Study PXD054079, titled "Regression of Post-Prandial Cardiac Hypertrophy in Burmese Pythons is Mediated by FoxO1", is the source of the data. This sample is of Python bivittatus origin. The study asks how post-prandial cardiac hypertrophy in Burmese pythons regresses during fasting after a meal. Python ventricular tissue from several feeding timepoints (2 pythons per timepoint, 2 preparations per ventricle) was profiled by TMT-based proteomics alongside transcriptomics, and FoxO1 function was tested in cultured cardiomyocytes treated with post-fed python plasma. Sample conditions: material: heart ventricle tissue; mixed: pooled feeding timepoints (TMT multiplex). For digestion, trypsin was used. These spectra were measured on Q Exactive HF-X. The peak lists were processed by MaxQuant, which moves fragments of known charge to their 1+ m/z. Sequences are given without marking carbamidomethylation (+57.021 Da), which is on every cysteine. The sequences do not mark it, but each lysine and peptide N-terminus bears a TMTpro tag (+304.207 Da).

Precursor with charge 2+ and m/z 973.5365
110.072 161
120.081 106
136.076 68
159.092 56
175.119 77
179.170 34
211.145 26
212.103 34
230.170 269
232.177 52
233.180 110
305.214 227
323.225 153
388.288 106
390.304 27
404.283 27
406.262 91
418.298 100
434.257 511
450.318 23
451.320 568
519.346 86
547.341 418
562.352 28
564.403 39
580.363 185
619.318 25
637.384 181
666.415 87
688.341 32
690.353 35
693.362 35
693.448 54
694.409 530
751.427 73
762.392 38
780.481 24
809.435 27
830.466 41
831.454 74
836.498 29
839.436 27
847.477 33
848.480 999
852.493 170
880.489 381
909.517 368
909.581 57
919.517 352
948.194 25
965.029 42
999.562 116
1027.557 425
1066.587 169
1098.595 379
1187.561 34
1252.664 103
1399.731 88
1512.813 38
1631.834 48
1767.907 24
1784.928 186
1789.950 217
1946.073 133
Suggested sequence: EIFWFAPNGEK
Confidence: almost certain, 99%
Lower-ranked matches: -
Modifications: only the fixed ones; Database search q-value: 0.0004; Taxon: Python bivittatus; Neutral mass: 1945.058 Da; Order not shown by the fragments: none
Ions assigned: 120.081 -> immonium F | 159.092 -> immonium W | 212.103 -> PN internal | 305.214 -> tag ion | 406.262 -> a1 | 434.257 -> b1 | 451.320 -> y1 | 519.346 -> a2 | 547.341 -> b2 | 562.352 -> y2-18 | 580.363 -> y2 | 637.384 -> y3 | 666.415 -> a3 | 694.409 -> b3 | 751.427 -> y4 | 830.466 -> y5-18 | 831.454 -> y5-17 | 848.480 -> y5 | 852.493 -> a4 | 880.489 -> b4 | 919.517 -> y6 | 965.029 -> precursor-17(2+) | 999.562 -> a5 | 1027.557 -> b5 | 1066.587 -> y7 | 1098.595 -> b6 | 1252.664 -> y8 | 1399.731 -> y9 | 1512.813 -> y10 | 1946.073 -> precursor